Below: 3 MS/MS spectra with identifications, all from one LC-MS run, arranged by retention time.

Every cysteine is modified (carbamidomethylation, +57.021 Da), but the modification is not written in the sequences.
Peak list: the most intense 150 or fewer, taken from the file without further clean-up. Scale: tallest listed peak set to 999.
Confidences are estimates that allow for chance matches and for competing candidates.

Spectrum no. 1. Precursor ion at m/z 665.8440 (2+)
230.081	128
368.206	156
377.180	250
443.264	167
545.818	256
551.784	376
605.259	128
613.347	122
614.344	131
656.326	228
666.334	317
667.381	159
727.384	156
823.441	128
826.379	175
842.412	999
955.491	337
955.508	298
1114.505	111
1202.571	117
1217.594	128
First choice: LDFLDNQVNPR
Confidence: 0.99
Competing matches: none in contention
Calculated monoisotopic mass: 1329.6677 Da
Backbone bonds with an ion: 6 of 10
Observed mass: 1329.673 Da
Peaks accounted for: 842.412 y7, 551.784 y9 2+, 955.491 y8, 368.206 y3-H2O, 727.384 y6, 1217.594 y10, 613.347 y5

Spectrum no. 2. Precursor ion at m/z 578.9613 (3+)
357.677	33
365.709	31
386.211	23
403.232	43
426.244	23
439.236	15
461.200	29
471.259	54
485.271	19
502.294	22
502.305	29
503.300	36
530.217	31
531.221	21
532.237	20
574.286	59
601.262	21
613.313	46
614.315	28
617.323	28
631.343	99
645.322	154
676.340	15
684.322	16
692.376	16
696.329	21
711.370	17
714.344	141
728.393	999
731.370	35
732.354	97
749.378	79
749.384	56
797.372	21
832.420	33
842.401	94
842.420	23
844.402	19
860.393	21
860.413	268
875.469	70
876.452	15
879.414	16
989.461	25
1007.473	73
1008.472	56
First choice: LPTFDASQFPEVQQK
Confidence: 0.99
Competing matches: none in contention
Calculated monoisotopic mass: 1733.8625 Da
Backbone bonds with an ion: 8 of 14
Observed mass: 1733.862 Da
Peaks accounted for: 728.393 y6, 860.413 b8, 645.322 b6, 714.344 b7-H2O, 631.343 y5, 732.354 b7, 842.401 b8-H2O, 1007.473 b9, 875.469 y7, 574.286 b5, 1008.472 b9 13C, 403.232 y3, 832.420 a8, 461.200 internal-PTFD, 989.461 b9-H2O, 502.294 y4, 532.237 internal-PTFDA, 485.271 y4-NH3, 711.370 y6-NH3

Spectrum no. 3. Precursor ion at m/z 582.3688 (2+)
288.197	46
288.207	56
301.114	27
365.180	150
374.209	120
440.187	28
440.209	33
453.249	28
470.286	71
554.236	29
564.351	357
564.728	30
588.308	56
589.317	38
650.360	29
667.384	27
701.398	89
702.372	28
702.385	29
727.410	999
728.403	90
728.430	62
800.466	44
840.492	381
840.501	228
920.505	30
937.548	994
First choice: LLPLYYLIR
Confidence: 0.98
Competing matches: none in contention
Calculated monoisotopic mass: 1162.7114 Da
Backbone bonds with an ion: 5 of 8
From protein: Portal protein (S3_008, A0A3S8G5Z0)
Observed mass: 1162.723 Da
Peaks accounted for: 727.410 y5, 937.548 y7, 564.351 y4, 840.501 y6, 374.209 internal-PLY, 288.207 y2, 650.360 internal-PLYYL

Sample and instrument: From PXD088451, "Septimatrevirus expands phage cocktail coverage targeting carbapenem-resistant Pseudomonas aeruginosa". Septimatrevirus and Pbunavirus phages were isolated and characterized for host range against carbapenem-resistant Pseudomonas aeruginosa, cytotoxicity and cocktail stability. Proteomics was used to characterize a purified phage preparation (virion proteins); a single run is deposited. Protein cleavage by trypsin. The spectra were recorded on timsTOF HT.